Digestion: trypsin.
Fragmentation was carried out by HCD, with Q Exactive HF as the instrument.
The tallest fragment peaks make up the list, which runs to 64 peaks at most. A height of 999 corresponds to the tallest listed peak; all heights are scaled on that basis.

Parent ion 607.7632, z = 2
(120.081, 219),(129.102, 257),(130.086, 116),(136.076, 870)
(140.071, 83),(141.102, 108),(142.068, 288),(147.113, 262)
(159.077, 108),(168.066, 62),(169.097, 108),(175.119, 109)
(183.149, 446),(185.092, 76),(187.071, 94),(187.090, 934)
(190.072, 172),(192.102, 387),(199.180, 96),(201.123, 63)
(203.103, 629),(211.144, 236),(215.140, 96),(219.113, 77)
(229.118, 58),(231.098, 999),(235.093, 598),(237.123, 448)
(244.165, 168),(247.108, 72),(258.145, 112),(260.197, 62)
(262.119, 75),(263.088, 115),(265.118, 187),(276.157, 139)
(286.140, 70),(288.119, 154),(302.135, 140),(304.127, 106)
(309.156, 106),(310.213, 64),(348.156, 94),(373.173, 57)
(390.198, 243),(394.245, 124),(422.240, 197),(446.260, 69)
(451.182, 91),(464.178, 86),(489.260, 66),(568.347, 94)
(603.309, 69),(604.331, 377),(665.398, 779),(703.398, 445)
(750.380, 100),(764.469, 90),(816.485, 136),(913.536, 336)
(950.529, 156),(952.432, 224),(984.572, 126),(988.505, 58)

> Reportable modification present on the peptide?
No, there is none to report.

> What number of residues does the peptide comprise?
Length: 10 residues.

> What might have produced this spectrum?
MMSDFNVNEK - 99%

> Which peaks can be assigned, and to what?
ion	m/z
a2	235.093
y1	147.113
y1-H2O	129.102
y3	390.198
y8	952.432
imm. F	120.081
y2	276.157
y1-NH3	130.086
b2	263.088
y2-H2O	258.145
y6	750.380
y5	603.309
y4	489.260
y3-NH3	373.173
Apparently also in the isolation window: TEAPIVGTGIEK/2 at m/z 607.84, with b2 231.098, b3 302.135, y4 446.260, y6 604.331, y7 703.398, y8 816.485, y9 913.536, y10 984.572